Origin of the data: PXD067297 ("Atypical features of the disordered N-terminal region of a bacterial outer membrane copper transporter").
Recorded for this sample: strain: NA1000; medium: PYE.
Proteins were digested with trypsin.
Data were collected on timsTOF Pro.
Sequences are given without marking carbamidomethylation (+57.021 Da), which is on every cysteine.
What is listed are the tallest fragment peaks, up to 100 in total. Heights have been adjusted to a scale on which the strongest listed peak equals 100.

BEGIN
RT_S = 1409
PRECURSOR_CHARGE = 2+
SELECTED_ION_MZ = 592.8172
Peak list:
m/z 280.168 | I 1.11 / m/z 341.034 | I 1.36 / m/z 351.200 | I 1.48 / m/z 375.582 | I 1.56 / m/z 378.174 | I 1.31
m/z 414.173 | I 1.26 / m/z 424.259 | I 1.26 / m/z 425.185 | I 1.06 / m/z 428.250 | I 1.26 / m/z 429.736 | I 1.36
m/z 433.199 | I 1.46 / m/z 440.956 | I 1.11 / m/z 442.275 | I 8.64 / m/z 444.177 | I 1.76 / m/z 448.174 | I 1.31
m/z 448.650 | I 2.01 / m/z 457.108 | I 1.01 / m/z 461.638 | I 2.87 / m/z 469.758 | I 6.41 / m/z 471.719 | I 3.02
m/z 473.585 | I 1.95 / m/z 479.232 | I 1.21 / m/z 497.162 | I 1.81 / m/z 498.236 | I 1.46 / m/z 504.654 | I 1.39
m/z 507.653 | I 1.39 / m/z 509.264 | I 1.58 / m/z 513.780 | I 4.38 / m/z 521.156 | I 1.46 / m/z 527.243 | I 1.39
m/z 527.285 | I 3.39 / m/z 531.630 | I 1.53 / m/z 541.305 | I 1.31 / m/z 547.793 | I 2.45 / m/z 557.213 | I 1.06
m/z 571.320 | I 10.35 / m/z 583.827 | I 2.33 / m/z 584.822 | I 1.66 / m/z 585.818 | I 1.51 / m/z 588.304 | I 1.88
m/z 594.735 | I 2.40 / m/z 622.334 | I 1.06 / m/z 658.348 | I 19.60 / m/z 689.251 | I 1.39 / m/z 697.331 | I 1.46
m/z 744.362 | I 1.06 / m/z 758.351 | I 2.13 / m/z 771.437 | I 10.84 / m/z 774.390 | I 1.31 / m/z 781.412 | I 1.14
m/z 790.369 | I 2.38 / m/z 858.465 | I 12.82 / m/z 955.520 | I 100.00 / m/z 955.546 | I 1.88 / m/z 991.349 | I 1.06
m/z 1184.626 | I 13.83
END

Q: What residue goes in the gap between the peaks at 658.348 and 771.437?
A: The separation is 113.089, consistent with leucine or isoleucine (L/I) at residue mass 113.084.

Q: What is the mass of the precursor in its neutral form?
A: 1183.620 Da, i.e. (m/z − 1.00728) × 2.

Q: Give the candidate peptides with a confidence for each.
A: TGAPSLSEPVAR (prob. 99%)

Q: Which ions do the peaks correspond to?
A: y4 at 442.275; y5 at 571.320; y6 at 658.348; y7 at 771.437; y8 at 858.465; y8++ at 429.736; y9 at 955.520; y10++ at 513.780; b6 at 527.285; b6-H2O at 509.264; precursor at 1184.626

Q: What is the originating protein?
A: Conserved hypothetical membrane protein (CCNA_03532, A0A0H3CDJ6), residues 543 to 554.

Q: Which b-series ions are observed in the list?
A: b6.

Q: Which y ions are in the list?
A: y4, y5, y6, y7, y8, y9 and y10.

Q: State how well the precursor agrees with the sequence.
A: Against the calculated m/z of 592.8171, the error is +0.1 ppm.